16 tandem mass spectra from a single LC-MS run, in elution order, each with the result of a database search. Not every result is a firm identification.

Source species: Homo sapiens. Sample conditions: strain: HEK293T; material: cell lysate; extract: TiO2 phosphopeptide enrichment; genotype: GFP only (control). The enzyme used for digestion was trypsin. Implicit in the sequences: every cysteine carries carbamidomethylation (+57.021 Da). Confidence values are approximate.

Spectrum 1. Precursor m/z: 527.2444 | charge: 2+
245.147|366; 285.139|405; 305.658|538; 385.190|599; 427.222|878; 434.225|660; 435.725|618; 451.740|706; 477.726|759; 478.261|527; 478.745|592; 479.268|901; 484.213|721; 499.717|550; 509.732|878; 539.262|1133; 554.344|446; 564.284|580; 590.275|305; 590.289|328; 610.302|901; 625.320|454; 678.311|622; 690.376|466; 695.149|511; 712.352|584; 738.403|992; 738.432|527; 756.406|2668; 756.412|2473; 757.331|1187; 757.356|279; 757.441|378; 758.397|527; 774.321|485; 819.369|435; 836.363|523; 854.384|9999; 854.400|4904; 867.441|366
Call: AQPSMS(+79.97)PKK, probability 0.90
Mass error: +1.6 ppm
Intensity explained: 38%
Bonds covered: 3 of 8
From protein: Cytoplasmic 60S subunit biogenesis factor ZNF622 (ZNF622, Q969S3)
Assigned peaks:
245.147|366 = unknown; 285.139|405 = unknown; 305.658|538 = unknown; 385.190|599 = unknown; 427.222|878 = unknown; 434.225|660 = unknown; 435.725|618 = unknown; 451.740|706 = unknown; 477.726|759 = unknown; 478.261|527 = p-H3PO4²⁺; 478.745|592 = unknown; 479.268|901 = unknown; 484.213|721 = unknown; 499.717|550 = unknown; 509.732|878 = unknown; 539.262|1133 = y4; 554.344|446 = unknown; 564.284|580 = unknown; 590.275|305 = unknown; 590.289|328 = unknown; 610.302|901 = unknown; 625.320|454 = unknown; 678.311|622 = unknown; 690.376|466 = unknown; 695.149|511 = unknown; 712.352|584 = unknown; 738.403|992 = unknown; 738.432|527 = unknown; 756.406|2668 = y7-H3PO4; 756.412|2473 = unknown; 757.331|1187 = y6; 757.356|279 = unknown; 757.441|378 = unknown; 758.397|527 = unknown; 774.321|485 = unknown; 819.369|435 = unknown; 836.363|523 = y7-H2O; 854.384|9999 = y7; 854.400|4904 = unknown; 867.441|366 = unknown

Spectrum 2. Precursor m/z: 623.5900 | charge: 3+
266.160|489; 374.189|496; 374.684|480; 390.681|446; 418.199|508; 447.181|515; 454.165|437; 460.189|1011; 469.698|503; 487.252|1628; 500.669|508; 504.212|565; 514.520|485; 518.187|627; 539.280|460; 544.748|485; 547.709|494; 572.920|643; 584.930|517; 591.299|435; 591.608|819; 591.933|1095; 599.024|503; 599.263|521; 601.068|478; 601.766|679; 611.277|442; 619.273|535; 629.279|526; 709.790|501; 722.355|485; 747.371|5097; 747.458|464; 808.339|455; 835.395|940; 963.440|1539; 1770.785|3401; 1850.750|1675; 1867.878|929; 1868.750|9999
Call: HKSES(+79.97)PCESPYPNEK, probability 0.80 or HKS(+79.97)ESPCESPYPNEK, probability 0.10
The fragments leave the site open.
From protein: THO complex subunit 2 (THOC2, Q8NI27)
Assigned peaks (top candidate):
266.160|489 = b2; 374.189|496 = y6²⁺; 374.684|480 = unknown; 390.681|446 = unknown; 418.199|508 = unknown; 447.181|515 = unknown; 454.165|437 = unknown; 460.189|1011 = unknown; 469.698|503 = unknown; 487.252|1628 = y4; 500.669|508 = unknown; 504.212|565 = internal-YPNE; 514.520|485 = unknown; 518.187|627 = b8²⁺; 539.280|460 = unknown; 544.748|485 = unknown; 547.709|494 = unknown; 572.920|643 = unknown; 584.930|517 = unknown; 591.299|435 = unknown; 591.608|819 = unknown; 591.933|1095 = unknown; 599.024|503 = unknown; 599.263|521 = unknown; 601.068|478 = unknown; 601.766|679 = y10-H2O²⁺; 611.277|442 = unknown; 619.273|535 = unknown; 629.279|526 = unknown; 709.790|501 = y12-H3PO4²⁺; 722.355|485 = unknown; 747.371|5097 = y6; 747.458|464 = unknown; 808.339|455 = b7-H3PO4; 835.395|940 = unknown; 963.440|1539 = y8; 1770.785|3401 = unknown; 1850.750|1675 = unknown; 1867.878|929 = unknown; 1868.750|9999 = p

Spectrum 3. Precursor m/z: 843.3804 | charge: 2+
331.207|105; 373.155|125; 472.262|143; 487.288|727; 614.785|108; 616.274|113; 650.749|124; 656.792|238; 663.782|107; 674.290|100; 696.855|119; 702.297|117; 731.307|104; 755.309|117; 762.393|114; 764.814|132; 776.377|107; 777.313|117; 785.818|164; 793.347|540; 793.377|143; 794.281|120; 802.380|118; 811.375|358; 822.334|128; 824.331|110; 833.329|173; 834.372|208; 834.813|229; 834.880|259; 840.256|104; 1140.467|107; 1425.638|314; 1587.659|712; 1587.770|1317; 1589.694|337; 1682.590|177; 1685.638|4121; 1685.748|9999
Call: KIDAGTM(+15.99)AEPSAS(+79.97)PSK, probability 0.35 or KIDAGTM(+15.99)AEPS(+79.97)ASPSK, probability 0.10 or KIDAGTM(+15.99)AEPSASPS(+79.97)K, probability 0.10 or anything else, probability 0.45
The fragments leave the site open.
Assigned peaks (top candidate):
331.207|105 = unknown; 373.155|125 = unknown; 472.262|143 = unknown; 487.288|727 = unknown; 614.785|108 = unknown; 616.274|113 = y13-H3PO4²⁺; 650.749|124 = unknown; 656.792|238 = unknown; 663.782|107 = unknown; 674.290|100 = unknown; 696.855|119 = unknown; 702.297|117 = unknown; 731.307|104 = unknown; 755.309|117 = unknown; 762.393|114 = unknown; 764.814|132 = unknown; 776.377|107 = unknown; 777.313|117 = unknown; 785.818|164 = unknown; 793.347|540 = unknown; 793.377|143 = unknown; 794.281|120 = unknown; 802.380|118 = unknown; 811.375|358 = p-CH4SO²⁺; 822.334|128 = unknown; 824.331|110 = unknown; 833.329|173 = unknown; 834.372|208 = p-H2O²⁺; 834.813|229 = unknown; 834.880|259 = p-H2O²⁺ 13C; 840.256|104 = unknown; 1140.467|107 = unknown; 1425.638|314 = unknown; 1587.659|712 = unknown; 1587.770|1317 = unknown; 1589.694|337 = unknown; 1682.590|177 = unknown; 1685.638|4121 = unknown; 1685.748|9999 = p

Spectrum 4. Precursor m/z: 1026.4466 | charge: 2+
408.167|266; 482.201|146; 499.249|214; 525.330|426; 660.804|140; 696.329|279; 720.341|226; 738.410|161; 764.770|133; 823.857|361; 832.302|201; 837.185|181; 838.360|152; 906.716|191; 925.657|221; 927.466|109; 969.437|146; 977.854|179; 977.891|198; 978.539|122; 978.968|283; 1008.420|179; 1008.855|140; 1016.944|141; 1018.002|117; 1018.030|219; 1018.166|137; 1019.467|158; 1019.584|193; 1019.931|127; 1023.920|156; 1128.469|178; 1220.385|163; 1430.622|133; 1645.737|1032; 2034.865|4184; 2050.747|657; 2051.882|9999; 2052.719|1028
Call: QYDPPAESQQSES(+79.97)PPRR, probability 0.45 or QYDPPAESQQS(+79.97)ESPPRR, probability 0.05 or anything else, probability 0.50
The fragments leave the site open.
Assigned peaks (top candidate):
408.167|266 = unknown; 482.201|146 = unknown; 499.249|214 = unknown; 525.330|426 = y4; 660.804|140 = unknown; 696.329|279 = unknown; 720.341|226 = unknown; 738.410|161 = unknown; 764.770|133 = unknown; 823.857|361 = unknown; 832.302|201 = unknown; 837.185|181 = unknown; 838.360|152 = unknown; 906.716|191 = unknown; 925.657|221 = unknown; 927.466|109 = unknown; 969.437|146 = unknown; 977.854|179 = unknown; 977.891|198 = unknown; 978.539|122 = unknown; 978.968|283 = unknown; 1008.420|179 = unknown; 1008.855|140 = unknown; 1016.944|141 = unknown; 1018.002|117 = unknown; 1018.030|219 = unknown; 1018.166|137 = unknown; 1019.467|158 = unknown; 1019.584|193 = unknown; 1019.931|127 = unknown; 1023.920|156 = unknown; 1128.469|178 = unknown; 1220.385|163 = unknown; 1430.622|133 = unknown; 1645.737|1032 = y14; 2034.865|4184 = unknown; 2050.747|657 = unknown; 2051.882|9999 = p; 2052.719|1028 = unknown

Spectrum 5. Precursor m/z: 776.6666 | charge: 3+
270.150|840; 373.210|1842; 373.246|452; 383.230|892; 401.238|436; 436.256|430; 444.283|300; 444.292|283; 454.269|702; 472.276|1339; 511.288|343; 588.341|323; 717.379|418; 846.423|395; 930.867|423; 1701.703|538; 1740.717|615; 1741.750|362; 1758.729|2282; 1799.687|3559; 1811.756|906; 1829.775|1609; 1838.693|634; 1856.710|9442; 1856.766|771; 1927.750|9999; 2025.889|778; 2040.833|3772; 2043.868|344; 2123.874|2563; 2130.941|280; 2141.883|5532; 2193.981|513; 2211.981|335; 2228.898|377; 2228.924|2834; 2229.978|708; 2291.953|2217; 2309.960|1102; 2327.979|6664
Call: VSTLAGPSS(+79.97)DDENEEESKPEK, probability 0.55 or VSTLAGPS(+79.97)SDDENEEESKPEK, probability 0.45
The fragments leave the site open.
From protein: E3 ubiquitin-protein ligase HECTD1 (HECTD1, Q9ULT8)
Assigned peaks (top candidate):
270.150|840 = unknown; 373.210|1842 = y3; 373.246|452 = a4; 383.230|892 = b4-H2O; 401.238|436 = b4; 436.256|430 = unknown; 444.283|300 = a5; 444.292|283 = unknown; 454.269|702 = b5-H2O; 472.276|1339 = b5; 511.288|343 = b6-H2O; 588.341|323 = y5; 717.379|418 = y6; 846.423|395 = y7; 930.867|423 = unknown; 1701.703|538 = y15-H3PO4; 1740.717|615 = unknown; 1741.750|362 = unknown; 1758.729|2282 = y16-H3PO4; 1799.687|3559 = y15; 1811.756|906 = unknown; 1829.775|1609 = y17-H3PO4; 1838.693|634 = y16-H2O; 1856.710|9442 = y16; 1856.766|771 = unknown; 1927.750|9999 = y17; 2025.889|778 = unknown; 2040.833|3772 = y18; 2043.868|344 = unknown; 2123.874|2563 = y19-H2O; 2130.941|280 = y20-H3PO4; 2141.883|5532 = y19; 2193.981|513 = unknown; 2211.981|335 = unknown; 2228.898|377 = y20; 2228.924|2834 = unknown; 2229.978|708 = unknown; 2291.953|2217 = unknown; 2309.960|1102 = unknown; 2327.979|6664 = p

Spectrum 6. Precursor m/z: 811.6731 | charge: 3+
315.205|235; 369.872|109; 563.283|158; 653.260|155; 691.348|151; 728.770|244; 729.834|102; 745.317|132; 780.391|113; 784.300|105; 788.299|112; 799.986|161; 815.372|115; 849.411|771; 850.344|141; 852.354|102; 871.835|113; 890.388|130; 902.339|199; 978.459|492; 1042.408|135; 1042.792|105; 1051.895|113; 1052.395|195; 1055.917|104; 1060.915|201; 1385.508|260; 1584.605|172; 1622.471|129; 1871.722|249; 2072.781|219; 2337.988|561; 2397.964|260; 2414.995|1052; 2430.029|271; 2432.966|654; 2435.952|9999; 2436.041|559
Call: RASWASENGET(+79.97)DAEGTQM(+15.99)TPAK, probability 0.20 or RASWAS(+79.97)ENGETDAEGTQM(+15.99)TPAK, probability 0.20 or RAS(+79.97)WASENGETDAEGTQM(+15.99)TPAK, probability 0.15 or anything else, probability 0.45
The fragments leave the site open.
Assigned peaks (top candidate):
315.205|235 = y3; 369.872|109 = unknown; 563.283|158 = y5; 653.260|155 = unknown; 691.348|151 = y6; 728.770|244 = unknown; 729.834|102 = unknown; 745.317|132 = unknown; 780.391|113 = unknown; 784.300|105 = b14-NH3²⁺; 788.299|112 = unknown; 799.986|161 = unknown; 815.372|115 = unknown; 849.411|771 = y8; 850.344|141 = unknown; 852.354|102 = unknown; 871.835|113 = b16²⁺; 890.388|130 = unknown; 902.339|199 = unknown; 978.459|492 = y9; 1042.408|135 = unknown; 1042.792|105 = unknown; 1051.895|113 = unknown; 1052.395|195 = unknown; 1055.917|104 = unknown; 1060.915|201 = unknown; 1385.508|260 = unknown; 1584.605|172 = b14; 1622.471|129 = unknown; 1871.722|249 = unknown; 2072.781|219 = unknown; 2337.988|561 = unknown; 2397.964|260 = unknown; 2414.995|1052 = unknown; 2430.029|271 = unknown; 2432.966|654 = unknown; 2435.952|9999 = unknown; 2436.041|559 = unknown

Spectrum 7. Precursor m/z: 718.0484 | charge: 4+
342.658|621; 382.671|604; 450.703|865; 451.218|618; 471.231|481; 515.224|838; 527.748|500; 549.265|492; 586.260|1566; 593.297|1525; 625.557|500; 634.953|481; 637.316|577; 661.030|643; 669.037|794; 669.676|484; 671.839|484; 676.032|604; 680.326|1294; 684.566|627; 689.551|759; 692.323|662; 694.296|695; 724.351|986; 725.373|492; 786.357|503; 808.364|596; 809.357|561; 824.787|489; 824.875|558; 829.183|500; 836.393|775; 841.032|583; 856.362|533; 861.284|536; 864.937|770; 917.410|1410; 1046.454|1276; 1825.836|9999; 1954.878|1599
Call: LHNENAEMDS(+79.97)DSSSSGTETDLHGSLR, probability 0.50 or anything else, probability 0.50
Assigned peaks:
342.658|621 = unknown; 382.671|604 = unknown; 450.703|865 = unknown; 451.218|618 = unknown; 471.231|481 = unknown; 515.224|838 = unknown; 527.748|500 = unknown; 549.265|492 = unknown; 586.260|1566 = unknown; 593.297|1525 = y11²⁺; 625.557|500 = unknown; 634.953|481 = unknown; 637.316|577 = unknown; 661.030|643 = unknown; 669.037|794 = unknown; 669.676|484 = unknown; 671.839|484 = unknown; 676.032|604 = unknown; 680.326|1294 = y13²⁺; 684.566|627 = unknown; 689.551|759 = unknown; 692.323|662 = unknown; 694.296|695 = unknown; 724.351|986 = unknown; 725.373|492 = unknown; 786.357|503 = unknown; 808.364|596 = b7; 809.357|561 = unknown; 824.787|489 = unknown; 824.875|558 = y16²⁺; 829.183|500 = unknown; 836.393|775 = unknown; 841.032|583 = unknown; 856.362|533 = unknown; 861.284|536 = unknown; 864.937|770 = unknown; 917.410|1410 = unknown; 1046.454|1276 = unknown; 1825.836|9999 = unknown; 1954.878|1599 = unknown

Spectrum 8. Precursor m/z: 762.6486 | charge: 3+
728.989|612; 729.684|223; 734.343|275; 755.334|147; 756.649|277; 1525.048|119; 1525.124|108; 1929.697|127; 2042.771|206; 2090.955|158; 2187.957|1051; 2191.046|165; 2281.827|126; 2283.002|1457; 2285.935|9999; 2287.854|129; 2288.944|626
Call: GRTASETRSEGS(+79.97)EY(+79.97)EEIPK, probability 0.10 or GRTASETRS(+79.97)EGSEY(+79.97)EEIPK, probability 0.10 or GRTAS(+79.97)ETRSEGSEY(+79.97)EEIPK, probability 0.05 or anything else, probability 0.75
The fragments leave the site open.
Assigned peaks (top candidate):
728.989|612 = unknown; 729.684|223 = unknown; 734.343|275 = unknown; 755.334|147 = unknown; 756.649|277 = p-H2O³⁺; 1525.048|119 = unknown; 1525.124|108 = unknown; 1929.697|127 = b16; 2042.771|206 = b17; 2090.955|158 = unknown; 2187.957|1051 = unknown; 2191.046|165 = unknown; 2281.827|126 = unknown; 2283.002|1457 = unknown; 2285.935|9999 = p; 2287.854|129 = unknown; 2288.944|626 = unknown

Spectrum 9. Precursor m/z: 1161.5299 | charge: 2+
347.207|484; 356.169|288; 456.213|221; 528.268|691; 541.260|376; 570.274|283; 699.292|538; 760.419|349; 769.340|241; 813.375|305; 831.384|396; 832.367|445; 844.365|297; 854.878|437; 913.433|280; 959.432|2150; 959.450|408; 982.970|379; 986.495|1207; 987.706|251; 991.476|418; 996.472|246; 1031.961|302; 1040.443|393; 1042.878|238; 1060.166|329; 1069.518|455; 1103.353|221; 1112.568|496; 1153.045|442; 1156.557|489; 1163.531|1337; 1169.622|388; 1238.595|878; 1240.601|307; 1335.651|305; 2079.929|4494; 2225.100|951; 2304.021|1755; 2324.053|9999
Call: LEPSTSTDQPVT(+79.97)PEPTSQATR, probability 0.90
Mass error: +1.2 ppm
Intensity explained: 35%
Bonds covered: 6 of 20
From protein: Mediator of DNA damage checkpoint protein 1 (MDC1, Q14676)
Assigned peaks:
347.207|484 = y3; 356.169|288 = unknown; 456.213|221 = unknown; 528.268|691 = b5; 541.260|376 = unknown; 570.274|283 = unknown; 699.292|538 = unknown; 760.419|349 = unknown; 769.340|241 = unknown; 813.375|305 = b8-H2O; 831.384|396 = b8; 832.367|445 = unknown; 844.365|297 = unknown; 854.878|437 = unknown; 913.433|280 = unknown; 959.432|2150 = b9; 959.450|408 = unknown; 982.970|379 = unknown; 986.495|1207 = y9; 987.706|251 = unknown; 991.476|418 = y19-H3PO4²⁺; 996.472|246 = unknown; 1031.961|302 = y19-NH3²⁺; 1040.443|393 = unknown; 1042.878|238 = unknown; 1060.166|329 = unknown; 1069.518|455 = y10-H3PO4; 1103.353|221 = unknown; 1112.568|496 = unknown; 1153.045|442 = unknown; 1156.557|489 = unknown; 1163.531|1337 = unknown; 1169.622|388 = unknown; 1238.595|878 = b12-H3PO4; 1240.601|307 = unknown; 1335.651|305 = b13-H3PO4; 2079.929|4494 = y19; 2225.100|951 = unknown; 2304.021|1755 = unknown; 2324.053|9999 = unknown

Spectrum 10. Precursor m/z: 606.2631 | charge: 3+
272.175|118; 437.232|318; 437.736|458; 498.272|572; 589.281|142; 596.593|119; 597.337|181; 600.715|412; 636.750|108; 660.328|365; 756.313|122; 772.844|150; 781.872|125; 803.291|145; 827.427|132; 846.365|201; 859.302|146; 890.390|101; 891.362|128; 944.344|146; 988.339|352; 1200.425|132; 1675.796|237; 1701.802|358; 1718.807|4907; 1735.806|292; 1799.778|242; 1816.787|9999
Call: TRTDS(+79.97)TSDGRPAWMR, probability 0.30 or TRT(+79.97)DSTSDGRPAWMR, probability 0.20 or TRTDSTS(+79.97)DGRPAWMR, probability 0.20 or T(+79.97)RTDSTSDGRPAWMR, probability 0.15 or anything else, probability 0.15
The fragments leave the site open.
Assigned peaks (top candidate):
272.175|118 = unknown; 437.232|318 = y7²⁺; 437.736|458 = unknown; 498.272|572 = unknown; 589.281|142 = unknown; 596.593|119 = unknown; 597.337|181 = unknown; 600.715|412 = unknown; 636.750|108 = unknown; 660.328|365 = y5; 756.313|122 = b13²⁺; 772.844|150 = b14-H3PO4²⁺; 781.872|125 = unknown; 803.291|145 = unknown; 827.427|132 = unknown; 846.365|201 = b8-H3PO4; 859.302|146 = unknown; 890.390|101 = unknown; 891.362|128 = unknown; 944.344|146 = b8; 988.339|352 = unknown; 1200.425|132 = unknown; 1675.796|237 = unknown; 1701.802|358 = unknown; 1718.807|4907 = unknown; 1735.806|292 = unknown; 1799.778|242 = unknown; 1816.787|9999 = p

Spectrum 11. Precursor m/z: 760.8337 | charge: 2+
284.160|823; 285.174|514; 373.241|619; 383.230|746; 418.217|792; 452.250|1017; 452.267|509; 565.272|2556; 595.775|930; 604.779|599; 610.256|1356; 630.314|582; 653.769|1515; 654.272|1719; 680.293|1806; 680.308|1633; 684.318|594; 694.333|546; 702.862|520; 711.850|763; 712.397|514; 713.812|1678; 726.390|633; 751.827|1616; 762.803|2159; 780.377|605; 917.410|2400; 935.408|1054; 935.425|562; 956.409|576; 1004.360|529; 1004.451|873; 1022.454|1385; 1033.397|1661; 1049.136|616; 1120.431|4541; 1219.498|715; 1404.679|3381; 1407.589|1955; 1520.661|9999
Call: LTSVSSS(+79.97)VDFDQR, probability 0.55 or LTSVSS(+79.97)SVDFDQR, probability 0.40
The fragments leave the site open.
From protein: Mechanosensitive cation channel TMEM63B (TMEM63B, Q5T3F8)
Assigned peaks (top candidate):
284.160|823 = b3-H2O; 285.174|514 = unknown; 373.241|619 = unknown; 383.230|746 = b4-H2O; 418.217|792 = unknown; 452.250|1017 = unknown; 452.267|509 = unknown; 565.272|2556 = y4; 595.775|930 = unknown; 604.779|599 = y11-H3PO4²⁺; 610.256|1356 = y10²⁺; 630.314|582 = unknown; 653.769|1515 = y11²⁺; 654.272|1719 = y11²⁺ 13C; 680.293|1806 = y5; 680.308|1633 = unknown; 684.318|594 = unknown; 694.333|546 = unknown; 702.862|520 = unknown; 711.850|763 = p-H3PO4²⁺; 712.397|514 = unknown; 713.812|1678 = unknown; 726.390|633 = unknown; 751.827|1616 = p-H2O²⁺; 762.803|2159 = unknown; 780.377|605 = unknown; 917.410|2400 = unknown; 935.408|1054 = unknown; 935.425|562 = y8-H3PO4; 956.409|576 = b9; 1004.360|529 = unknown; 1004.451|873 = unknown; 1022.454|1385 = y9-H3PO4; 1033.397|1661 = y8; 1049.136|616 = unknown; 1120.431|4541 = y9; 1219.498|715 = y10; 1404.679|3381 = unknown; 1407.589|1955 = y12; 1520.661|9999 = p

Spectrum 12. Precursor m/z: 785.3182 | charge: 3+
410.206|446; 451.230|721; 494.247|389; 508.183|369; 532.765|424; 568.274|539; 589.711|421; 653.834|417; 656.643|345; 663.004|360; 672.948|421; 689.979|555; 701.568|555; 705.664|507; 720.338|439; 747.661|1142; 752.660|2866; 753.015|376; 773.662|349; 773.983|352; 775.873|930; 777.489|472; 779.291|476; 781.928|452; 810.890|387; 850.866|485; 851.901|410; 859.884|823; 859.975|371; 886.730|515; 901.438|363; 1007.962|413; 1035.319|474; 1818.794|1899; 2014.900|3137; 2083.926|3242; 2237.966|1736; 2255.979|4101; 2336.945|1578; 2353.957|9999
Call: GDS(+79.97)PVTS(+79.97)PFQNYSSIHSQSR, probability 0.80 or GDS(+79.97)PVT(+79.97)SPFQNYSSIHSQSR, probability 0.10
The fragments leave the site open.
From protein: Anaphase-promoting complex subunit 1 (ANAPC1, Q9H1A4)
Assigned peaks (top candidate):
410.206|446 = unknown; 451.230|721 = y8²⁺; 494.247|389 = unknown; 508.183|369 = unknown; 532.765|424 = y9²⁺; 568.274|539 = unknown; 589.711|421 = unknown; 653.834|417 = unknown; 656.643|345 = unknown; 663.004|360 = unknown; 672.948|421 = unknown; 689.979|555 = unknown; 701.568|555 = unknown; 705.664|507 = unknown; 720.338|439 = unknown; 747.661|1142 = unknown; 752.660|2866 = p-H3PO4³⁺; 753.015|376 = unknown; 773.662|349 = unknown; 773.983|352 = unknown; 775.873|930 = y13²⁺; 777.489|472 = unknown; 779.291|476 = unknown; 781.928|452 = unknown; 810.890|387 = unknown; 850.866|485 = y14-NH3²⁺; 851.901|410 = unknown; 859.884|823 = unknown; 859.975|371 = unknown; 886.730|515 = unknown; 901.438|363 = y8; 1007.962|413 = y17²⁺; 1035.319|474 = unknown; 1818.794|1899 = y15; 2014.900|3137 = y17; 2083.926|3242 = y18-H3PO4; 2237.966|1736 = unknown; 2255.979|4101 = unknown; 2336.945|1578 = unknown; 2353.957|9999 = p

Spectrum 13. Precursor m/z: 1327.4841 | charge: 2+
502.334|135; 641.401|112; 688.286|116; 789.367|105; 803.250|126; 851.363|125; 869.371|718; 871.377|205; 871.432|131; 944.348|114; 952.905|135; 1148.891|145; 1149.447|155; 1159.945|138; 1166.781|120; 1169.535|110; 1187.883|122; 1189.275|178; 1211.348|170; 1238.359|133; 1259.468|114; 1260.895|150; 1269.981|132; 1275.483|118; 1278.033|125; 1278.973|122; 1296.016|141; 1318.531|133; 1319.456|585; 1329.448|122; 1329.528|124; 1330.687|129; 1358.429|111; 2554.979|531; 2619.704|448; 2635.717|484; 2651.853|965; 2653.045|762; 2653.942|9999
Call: QASASY(+79.97)DS(+79.97)EEEEEGLPMSYDEK, probability 0.30 or QASAS(+79.97)Y(+79.97)DSEEEEEGLPMSYDEK, probability 0.10 or QASAS(+79.97)YDS(+79.97)EEEEEGLPMSYDEK, probability 0.05 or QASASY(+79.97)DSEEEEEGLPMS(+79.97)YDEK, probability 0.05 or anything else, probability 0.50
The fragments leave the site open.
Assigned peaks (top candidate):
502.334|135 = unknown; 641.401|112 = unknown; 688.286|116 = unknown; 789.367|105 = unknown; 803.250|126 = b7; 851.363|125 = y7-H2O; 869.371|718 = y7; 871.377|205 = unknown; 871.432|131 = unknown; 944.348|114 = unknown; 952.905|135 = unknown; 1148.891|145 = y18²⁺; 1149.447|155 = unknown; 1159.945|138 = unknown; 1166.781|120 = unknown; 1169.535|110 = unknown; 1187.883|122 = unknown; 1189.275|178 = unknown; 1211.348|170 = unknown; 1238.359|133 = unknown; 1259.468|114 = unknown; 1260.895|150 = unknown; 1269.981|132 = unknown; 1275.483|118 = unknown; 1278.033|125 = unknown; 1278.973|122 = unknown; 1296.016|141 = unknown; 1318.531|133 = unknown; 1319.456|585 = unknown; 1329.448|122 = unknown; 1329.528|124 = unknown; 1330.687|129 = unknown; 1358.429|111 = unknown; 2554.979|531 = unknown; 2619.704|448 = unknown; 2635.717|484 = unknown; 2651.853|965 = unknown; 2653.045|762 = unknown; 2653.942|9999 = p

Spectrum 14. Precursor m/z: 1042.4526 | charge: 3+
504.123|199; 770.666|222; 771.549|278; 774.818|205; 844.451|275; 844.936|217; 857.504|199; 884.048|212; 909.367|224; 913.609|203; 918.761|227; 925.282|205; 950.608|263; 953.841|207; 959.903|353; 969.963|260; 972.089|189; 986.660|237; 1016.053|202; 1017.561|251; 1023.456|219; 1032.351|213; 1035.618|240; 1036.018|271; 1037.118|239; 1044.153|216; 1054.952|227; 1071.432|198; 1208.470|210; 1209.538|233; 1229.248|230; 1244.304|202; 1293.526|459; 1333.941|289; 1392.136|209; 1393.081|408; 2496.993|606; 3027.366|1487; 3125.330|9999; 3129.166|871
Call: TLEVVS(+79.97)PSQSVTGSAGHTPYYQS(+79.97)PTDEK, probability 0.20 or TLEVVSPS(+79.97)QSVTGSAGHTPYYQS(+79.97)PTDEK, probability 0.15 or TLEVVSPSQS(+79.97)VTGSAGHTPYYQS(+79.97)PTDEK, probability 0.10 or anything else, probability 0.55
The fragments leave the site open.
Assigned peaks (top candidate):
504.123|199 = unknown; 770.666|222 = unknown; 771.549|278 = unknown; 774.818|205 = unknown; 844.451|275 = unknown; 844.936|217 = unknown; 857.504|199 = unknown; 884.048|212 = unknown; 909.367|224 = y16²⁺; 913.609|203 = unknown; 918.761|227 = unknown; 925.282|205 = unknown; 950.608|263 = unknown; 953.841|207 = unknown; 959.903|353 = y17²⁺; 969.963|260 = unknown; 972.089|189 = unknown; 986.660|237 = unknown; 1016.053|202 = unknown; 1017.561|251 = unknown; 1023.456|219 = unknown; 1032.351|213 = unknown; 1035.618|240 = unknown; 1036.018|271 = unknown; 1037.118|239 = unknown; 1044.153|216 = unknown; 1054.952|227 = unknown; 1071.432|198 = unknown; 1208.470|210 = unknown; 1209.538|233 = y10-H3PO4; 1229.248|230 = unknown; 1244.304|202 = unknown; 1293.526|459 = unknown; 1333.941|289 = unknown; 1392.136|209 = unknown; 1393.081|408 = unknown; 2496.993|606 = unknown; 3027.366|1487 = unknown; 3125.330|9999 = p; 3129.166|871 = unknown

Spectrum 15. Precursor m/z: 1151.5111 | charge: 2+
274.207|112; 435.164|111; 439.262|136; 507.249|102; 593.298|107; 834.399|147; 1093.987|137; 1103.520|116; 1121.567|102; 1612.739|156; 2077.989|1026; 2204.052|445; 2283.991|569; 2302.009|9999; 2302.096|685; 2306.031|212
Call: GS(+79.97)PLNAAPYGIESMSQDTEVR, probability 0.55 or anything else, probability 0.45
Assigned peaks:
274.207|112 = unknown; 435.164|111 = b4; 439.262|136 = unknown; 507.249|102 = unknown; 593.298|107 = b7-H3PO4; 834.399|147 = y7; 1093.987|137 = unknown; 1103.520|116 = unknown; 1121.567|102 = unknown; 1612.739|156 = unknown; 2077.989|1026 = y19; 2204.052|445 = unknown; 2283.991|569 = unknown; 2302.009|9999 = p; 2302.096|685 = unknown; 2306.031|212 = unknown

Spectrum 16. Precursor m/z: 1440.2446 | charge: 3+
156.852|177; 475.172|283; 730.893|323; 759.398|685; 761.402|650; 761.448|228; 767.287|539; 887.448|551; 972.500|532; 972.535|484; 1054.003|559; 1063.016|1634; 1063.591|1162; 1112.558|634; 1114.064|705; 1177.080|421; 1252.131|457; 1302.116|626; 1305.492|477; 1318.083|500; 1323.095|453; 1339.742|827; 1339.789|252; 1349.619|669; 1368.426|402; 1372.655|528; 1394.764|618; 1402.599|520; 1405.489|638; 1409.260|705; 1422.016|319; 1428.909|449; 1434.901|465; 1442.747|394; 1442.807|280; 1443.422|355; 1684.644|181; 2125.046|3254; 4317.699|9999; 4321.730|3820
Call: DETEY(+79.97)EY(+79.97)SGSEEEEEEVPEQEGEPSSIVNVPGESTLR, probability 0.50 or anything else, probability 0.50
Assigned peaks:
156.852|177 = unknown; 475.172|283 = b4; 730.893|323 = unknown; 759.398|685 = y7; 761.402|650 = unknown; 761.448|228 = unknown; 767.287|539 = unknown; 887.448|551 = unknown; 972.500|532 = y9; 972.535|484 = unknown; 1054.003|559 = y20-H2O²⁺; 1063.016|1634 = y20²⁺; 1063.591|1162 = unknown; 1112.558|634 = y21²⁺; 1114.064|705 = unknown; 1177.080|421 = y22²⁺; 1252.131|457 = unknown; 1302.116|626 = unknown; 1305.492|477 = unknown; 1318.083|500 = unknown; 1323.095|453 = unknown; 1339.742|827 = unknown; 1339.789|252 = unknown; 1349.619|669 = unknown; 1368.426|402 = unknown; 1372.655|528 = unknown; 1394.764|618 = unknown; 1402.599|520 = unknown; 1405.489|638 = unknown; 1409.260|705 = unknown; 1422.016|319 = unknown; 1428.909|449 = unknown; 1434.901|465 = unknown; 1442.747|394 = unknown; 1442.807|280 = unknown; 1443.422|355 = unknown; 1684.644|181 = unknown; 2125.046|3254 = y20; 4317.699|9999 = unknown; 4321.730|3820 = unknown